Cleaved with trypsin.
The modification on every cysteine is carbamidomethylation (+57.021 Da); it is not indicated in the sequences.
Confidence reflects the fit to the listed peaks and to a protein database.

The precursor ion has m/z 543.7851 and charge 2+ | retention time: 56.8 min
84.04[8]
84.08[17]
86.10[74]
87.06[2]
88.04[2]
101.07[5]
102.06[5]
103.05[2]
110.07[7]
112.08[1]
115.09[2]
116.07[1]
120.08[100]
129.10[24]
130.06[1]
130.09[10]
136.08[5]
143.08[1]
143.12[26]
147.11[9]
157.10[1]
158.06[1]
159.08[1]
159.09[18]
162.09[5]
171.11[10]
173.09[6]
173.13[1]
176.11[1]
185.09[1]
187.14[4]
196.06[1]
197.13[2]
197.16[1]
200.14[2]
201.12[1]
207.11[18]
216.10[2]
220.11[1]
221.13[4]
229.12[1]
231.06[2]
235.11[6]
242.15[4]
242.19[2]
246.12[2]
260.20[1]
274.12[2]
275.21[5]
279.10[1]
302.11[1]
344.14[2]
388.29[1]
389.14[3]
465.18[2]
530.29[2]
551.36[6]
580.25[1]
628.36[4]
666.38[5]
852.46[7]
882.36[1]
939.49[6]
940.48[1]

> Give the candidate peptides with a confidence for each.
FSWDYLKK
P(correct): 0.99

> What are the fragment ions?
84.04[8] n/a
84.08[17] imm K-NH3
86.10[74] imm L/I
87.06[2] n/a
88.04[2] imm D
101.07[5] n/a
102.06[5] n/a
103.05[2] n/a
110.07[7] n/a
112.08[1] n/a
115.09[2] n/a
116.07[1] n/a
120.08[100] imm F
129.10[24] y1-H2O
130.06[1] n/a
130.09[10] y1-NH3
136.08[5] imm Y
143.08[1] n/a
143.12[26] n/a
147.11[9] y1
157.10[1] n/a
158.06[1] n/a
159.08[1] n/a
159.09[18] imm W
162.09[5] n/a
171.11[10] n/a
173.09[6] n/a
173.13[1] n/a
176.11[1] n/a
185.09[1] n/a
187.14[4] n/a
196.06[1] n/a
197.13[2] n/a
197.16[1] n/a
200.14[2] n/a
201.12[1] n/a
207.11[18] a2
216.10[2] n/a
220.11[1] n/a
221.13[4] n/a
229.12[1] n/a
231.06[2] n/a
235.11[6] b2
242.15[4] n/a
242.19[2] int LK
246.12[2] int SW-CO
260.20[1] n/a
274.12[2] int SW
275.21[5] y2
279.10[1] int DY
302.11[1] int WD
344.14[2] n/a
388.29[1] y3
389.14[3] int SWD
465.18[2] int WDY
530.29[2] n/a
551.36[6] y4
580.25[1] n/a
628.36[4] n/a
666.38[5] y5
852.46[7] y6
882.36[1] n/a
939.49[6] y7
940.48[1] n/a

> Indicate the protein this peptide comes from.
Uroporphyrinogen decarboxylase (hemE, O25325, Helicobacter pylori), residues 215 to 222.